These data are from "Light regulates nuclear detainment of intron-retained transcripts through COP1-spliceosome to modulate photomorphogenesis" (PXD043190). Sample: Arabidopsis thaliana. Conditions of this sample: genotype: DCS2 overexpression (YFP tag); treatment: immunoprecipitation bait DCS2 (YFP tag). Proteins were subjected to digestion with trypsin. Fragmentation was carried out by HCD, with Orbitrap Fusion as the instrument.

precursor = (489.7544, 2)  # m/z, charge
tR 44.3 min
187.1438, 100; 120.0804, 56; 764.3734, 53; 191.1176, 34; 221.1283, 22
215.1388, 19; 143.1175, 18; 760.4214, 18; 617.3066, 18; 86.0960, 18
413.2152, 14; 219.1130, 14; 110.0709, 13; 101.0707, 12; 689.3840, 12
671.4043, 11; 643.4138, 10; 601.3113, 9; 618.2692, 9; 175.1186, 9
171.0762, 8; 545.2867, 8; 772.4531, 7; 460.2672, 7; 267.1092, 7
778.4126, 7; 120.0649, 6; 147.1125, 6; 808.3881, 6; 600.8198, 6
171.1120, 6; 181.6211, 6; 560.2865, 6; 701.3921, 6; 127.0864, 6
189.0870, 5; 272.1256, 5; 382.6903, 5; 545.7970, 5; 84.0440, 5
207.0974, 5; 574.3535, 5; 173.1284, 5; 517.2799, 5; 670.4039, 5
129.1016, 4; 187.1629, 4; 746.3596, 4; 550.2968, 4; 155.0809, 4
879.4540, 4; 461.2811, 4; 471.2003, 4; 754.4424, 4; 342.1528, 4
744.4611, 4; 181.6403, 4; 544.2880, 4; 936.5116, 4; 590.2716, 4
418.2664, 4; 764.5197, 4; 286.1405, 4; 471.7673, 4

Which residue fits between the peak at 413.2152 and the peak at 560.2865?
The gap is 147.0713, which matches phenylalanine (F), residue mass 147.0684.

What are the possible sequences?
TLFGFHEK
Confidence: fairly high, 95%

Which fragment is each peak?
- 84.0440: immonium E-H2O
- 86.0960: immonium L/I
- 110.0709: immonium H
- 120.0804: immonium F
- 129.1016: y1-H2O
- 147.1125: y1
- 187.1438: a2
- 215.1388: b2
- 267.1092: internal HE
- 382.6903: y6(2+)
- 413.2152: y3
- 471.2003: internal GFHE
- 560.2865: y4
- 617.3066: y5
- 746.3596: y6-H2O
- 764.3734: y6